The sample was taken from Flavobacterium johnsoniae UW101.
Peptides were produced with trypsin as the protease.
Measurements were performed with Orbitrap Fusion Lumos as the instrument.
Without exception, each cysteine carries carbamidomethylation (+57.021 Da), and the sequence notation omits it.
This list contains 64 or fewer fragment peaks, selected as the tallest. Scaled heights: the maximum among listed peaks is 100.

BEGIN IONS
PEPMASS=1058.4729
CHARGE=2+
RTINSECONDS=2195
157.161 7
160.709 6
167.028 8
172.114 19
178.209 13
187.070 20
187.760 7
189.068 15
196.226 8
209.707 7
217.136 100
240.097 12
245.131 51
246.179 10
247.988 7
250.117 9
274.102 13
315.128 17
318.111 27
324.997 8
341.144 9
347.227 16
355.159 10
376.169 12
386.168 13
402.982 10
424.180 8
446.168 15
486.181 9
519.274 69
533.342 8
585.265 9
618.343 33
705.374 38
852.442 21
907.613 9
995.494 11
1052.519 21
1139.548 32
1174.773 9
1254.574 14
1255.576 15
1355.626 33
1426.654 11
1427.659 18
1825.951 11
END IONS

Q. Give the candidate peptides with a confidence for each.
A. MIMGEQATDSGE[Methyl]FSVGDTVK (90%)

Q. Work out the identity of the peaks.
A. y2 = 246.179; y3 = 347.227; y5 = 519.274; y6 = 618.343; y7 = 705.374; y8 = 852.442; y9 = 995.494; y10 = 1052.519; y11 = 1139.548; y12 = 1254.574; y13 = 1355.626; y14 = 1426.654; b2 = 245.131; b3 = 376.169; a2 = 217.136; int(GE) = 187.070; int(MG) = 189.068; int(GDT) = 274.102; int(GEQ) = 315.128; int(MGE) = 318.111; int(MGEQ) = 446.168; y12+i = 1255.576; y14+i = 1427.659